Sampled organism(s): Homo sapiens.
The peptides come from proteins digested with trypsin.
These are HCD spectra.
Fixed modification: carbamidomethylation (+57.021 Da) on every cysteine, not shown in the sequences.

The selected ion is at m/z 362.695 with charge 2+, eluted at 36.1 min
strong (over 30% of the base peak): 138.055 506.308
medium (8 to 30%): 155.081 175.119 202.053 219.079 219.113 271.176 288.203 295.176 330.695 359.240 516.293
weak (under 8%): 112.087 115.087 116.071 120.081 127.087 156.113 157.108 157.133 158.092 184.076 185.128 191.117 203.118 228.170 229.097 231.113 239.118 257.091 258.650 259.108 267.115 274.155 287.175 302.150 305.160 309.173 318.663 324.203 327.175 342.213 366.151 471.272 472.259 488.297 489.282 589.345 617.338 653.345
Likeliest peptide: AM[+15.9949]FALR
Posterior probability: 0.99
Modifications: oxidation on M2 | Intensity explained: 64% | Protein match: Deoxyhypusine hydroxylase (DOHH, Q9BU89) | Residues: 178-183 | Observed mass: 723.375 Da
Annotated peaks: imm(R-NH3) = 112.087, imm(F) = 120.081, b2-CH4SO = 155.081, y1-H2O = 157.108, int AL-CO = 157.133, y1-NH3 = 158.092, y1 = 175.119, int AL = 185.128, int FA-CO = 191.117, b2 = 219.079, int FA = 219.113, y2-NH3 = 271.176, y2 = 288.203, y5-CH4SO²⁺ = 295.176, b3-CH4SO = 302.150, y5-NH3²⁺ = 318.663, y5²⁺ = 327.175, precursor-CH4SO²⁺ = 330.695, y3-NH3 = 342.213, y3 = 359.240, b3 = 366.151, y4-H2O = 488.297, y4-NH3 = 489.282, y4 = 506.308, y5-CH4SO = 589.345, y5 = 653.345